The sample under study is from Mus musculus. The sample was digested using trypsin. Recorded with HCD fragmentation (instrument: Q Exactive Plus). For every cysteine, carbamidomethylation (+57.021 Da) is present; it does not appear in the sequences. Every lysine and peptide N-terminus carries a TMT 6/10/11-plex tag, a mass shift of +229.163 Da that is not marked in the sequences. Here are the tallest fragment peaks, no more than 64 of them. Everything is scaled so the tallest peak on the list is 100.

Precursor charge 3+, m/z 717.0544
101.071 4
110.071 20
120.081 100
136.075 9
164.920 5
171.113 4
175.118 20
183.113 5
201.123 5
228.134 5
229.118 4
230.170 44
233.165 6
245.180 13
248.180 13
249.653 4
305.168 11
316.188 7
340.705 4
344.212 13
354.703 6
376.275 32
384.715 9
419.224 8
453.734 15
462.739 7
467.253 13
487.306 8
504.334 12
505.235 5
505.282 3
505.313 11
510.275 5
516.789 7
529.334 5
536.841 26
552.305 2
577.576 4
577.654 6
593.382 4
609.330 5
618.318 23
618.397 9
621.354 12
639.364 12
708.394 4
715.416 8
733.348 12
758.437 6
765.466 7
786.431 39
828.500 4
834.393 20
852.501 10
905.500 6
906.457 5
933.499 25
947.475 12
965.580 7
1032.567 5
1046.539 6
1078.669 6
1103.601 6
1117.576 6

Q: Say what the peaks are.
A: 120.081 (Imm-F), 171.113 (int VA), 175.118 (y1), 201.123 (int DI-CO), 228.134 (int IN), 229.118 (int DI), 230.170 (cleaved tag), 344.212 (b1), 505.235 (y4), 618.318 (y5), 621.354 (b4-H2O), 639.364 (b4), 733.348 (y6), 758.437 (a5), 786.431 (b5), 834.393 (y7), 905.500 (a6), 933.499 (b6), 947.475 (y8), 1032.567 (b7), 1046.539 (y9), 1103.601 (b8), 1117.576 (y10)

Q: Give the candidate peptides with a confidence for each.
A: NPPTFFVAVLTDINSER, probability 99%